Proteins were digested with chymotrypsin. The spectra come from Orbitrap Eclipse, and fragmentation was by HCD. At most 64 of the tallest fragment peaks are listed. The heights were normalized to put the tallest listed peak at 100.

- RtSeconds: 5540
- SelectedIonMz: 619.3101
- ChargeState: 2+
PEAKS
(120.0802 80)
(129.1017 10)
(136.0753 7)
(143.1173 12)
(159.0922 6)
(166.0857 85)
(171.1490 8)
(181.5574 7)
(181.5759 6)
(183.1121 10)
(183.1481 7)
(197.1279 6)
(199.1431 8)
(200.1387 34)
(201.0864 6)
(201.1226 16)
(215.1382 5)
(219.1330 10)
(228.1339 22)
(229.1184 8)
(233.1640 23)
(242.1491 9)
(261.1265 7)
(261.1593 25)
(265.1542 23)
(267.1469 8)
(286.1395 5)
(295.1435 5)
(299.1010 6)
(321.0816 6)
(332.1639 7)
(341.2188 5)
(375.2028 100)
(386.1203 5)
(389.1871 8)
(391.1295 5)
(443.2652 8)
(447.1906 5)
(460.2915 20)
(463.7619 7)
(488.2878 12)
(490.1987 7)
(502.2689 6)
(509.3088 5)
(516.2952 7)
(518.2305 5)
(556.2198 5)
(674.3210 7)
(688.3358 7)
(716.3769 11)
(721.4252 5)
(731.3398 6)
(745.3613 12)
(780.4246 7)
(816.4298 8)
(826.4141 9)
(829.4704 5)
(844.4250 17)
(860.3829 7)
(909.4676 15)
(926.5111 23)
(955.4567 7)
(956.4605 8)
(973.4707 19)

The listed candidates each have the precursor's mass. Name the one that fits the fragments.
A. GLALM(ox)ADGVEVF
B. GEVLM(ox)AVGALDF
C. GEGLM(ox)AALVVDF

GLALM(ox)ADGVEVF (A). b and y ions that find a matching peak: 8 for A, 4 for B and 1 for C.

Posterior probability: 0.99
Peak annotations: 166.0857 [y1+] | 265.1542 [y2+] | 242.1491 [b3+] | 502.2689 [b5+] | 688.3358 [b7+] | 745.3613 [b8+] | 844.4250 [b9+] | 973.4707 [b10+] | 509.3088 [b6-CH4SO+] | 780.4246 [b9-CH4SO+] | 826.4141 [b9-H2O+] | 909.4676 [b10-CH4SO+] | 955.4567 [b10-H2O+] | 143.1173 [a2+] | 816.4298 [a9+] | 286.1395 [internal-GVE] | 332.1639 [internal-ALM(ox)] | 391.1295 [internal-M(ox)ADG] | 447.1906 [internal-LM(ox)AD] | 120.0802 [imm. F] | 956.4605 [b10-H2O+ M+1]